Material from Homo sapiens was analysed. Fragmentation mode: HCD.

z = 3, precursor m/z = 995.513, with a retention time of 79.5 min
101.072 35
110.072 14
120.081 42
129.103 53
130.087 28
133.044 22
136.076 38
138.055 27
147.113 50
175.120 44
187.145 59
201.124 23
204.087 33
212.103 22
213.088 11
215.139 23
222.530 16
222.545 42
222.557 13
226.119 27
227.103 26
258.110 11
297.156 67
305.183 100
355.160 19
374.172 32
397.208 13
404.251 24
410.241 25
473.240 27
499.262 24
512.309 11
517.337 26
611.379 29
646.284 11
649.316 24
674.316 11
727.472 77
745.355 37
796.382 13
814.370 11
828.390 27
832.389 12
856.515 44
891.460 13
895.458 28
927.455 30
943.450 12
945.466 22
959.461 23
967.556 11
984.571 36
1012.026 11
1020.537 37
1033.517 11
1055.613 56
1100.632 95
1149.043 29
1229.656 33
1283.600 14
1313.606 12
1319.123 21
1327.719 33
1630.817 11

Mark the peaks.
- y1 +K, 147.113
- y3 +SA, 305.183
- y4 +V, 404.251
- y5 +L, 517.337
- y7 +PI, 727.472
- y8 +E, 856.515
- y9 +Q, 984.571
- y10 +A, 1055.613
- y13 +GSQ, 1327.719
- y16 +SSE, 1630.817
- y20^2+, 1020.537
- b6, 646.284
- b7 +V, 745.355
- b8 +S, 832.389
- b9 +I, 945.466
- y1-H2O, 129.103
- y1-NH3, 130.087
- y2-NH3, 201.124
- y9-NH3, 967.556
- y20-NH3^2+, 1012.026
- b8-H2O, 814.370
- b9-H2O, 927.455
- int(PAQ), 297.156
- int(QEP), 355.160
- int(PEF), 374.172
- int(IPAQ), 410.241
- int(PEFV), 473.240
- imm Q, 101.072
- imm F, 120.081

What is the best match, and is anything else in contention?
* ASNPEFVSIPAQISSEGSQAQEPILVSAK (high, 99%)

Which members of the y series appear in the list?
y1, y3, y4, y5, y7, y8, y9, y10, y13, y16 and y20.

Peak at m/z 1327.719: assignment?
The ion at m/z 1327.719 is y13, corresponding to the last 13 residues (GSQAQEPILVSAK), charge 1+.

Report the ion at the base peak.
The signal at m/z 305.183 corresponds to y3, namely the last 3 residues (SAK), charge 1+.

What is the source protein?
Talin-2 (TLN2, Q9Y4G6), residues 1578 to 1606.